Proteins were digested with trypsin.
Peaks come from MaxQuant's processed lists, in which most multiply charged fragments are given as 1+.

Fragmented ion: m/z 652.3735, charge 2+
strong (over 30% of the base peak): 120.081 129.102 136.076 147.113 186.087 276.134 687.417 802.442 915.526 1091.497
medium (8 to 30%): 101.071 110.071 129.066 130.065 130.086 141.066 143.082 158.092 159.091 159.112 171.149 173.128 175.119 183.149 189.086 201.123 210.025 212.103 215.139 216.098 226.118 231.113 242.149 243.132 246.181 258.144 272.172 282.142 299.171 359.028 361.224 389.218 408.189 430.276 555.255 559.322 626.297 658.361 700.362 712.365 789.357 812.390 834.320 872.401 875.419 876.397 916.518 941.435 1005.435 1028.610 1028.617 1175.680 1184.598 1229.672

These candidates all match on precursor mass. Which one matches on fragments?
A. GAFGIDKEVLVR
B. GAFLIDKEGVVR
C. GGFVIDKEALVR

GAFLIDKEGVVR, listed as B.

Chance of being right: 0.99
Fragment ions:
mz,ion
101.07,a2
120.08,immonium F
129.07,b2
158.09,y1-NH3
175.12,y1
258.14,int. KE
276.13,b3
361.22,a4
389.22,b4
430.28,y4
559.32,y5
687.42,y6
802.44,y7
915.53,y8
1028.61,y9
1175.68,y10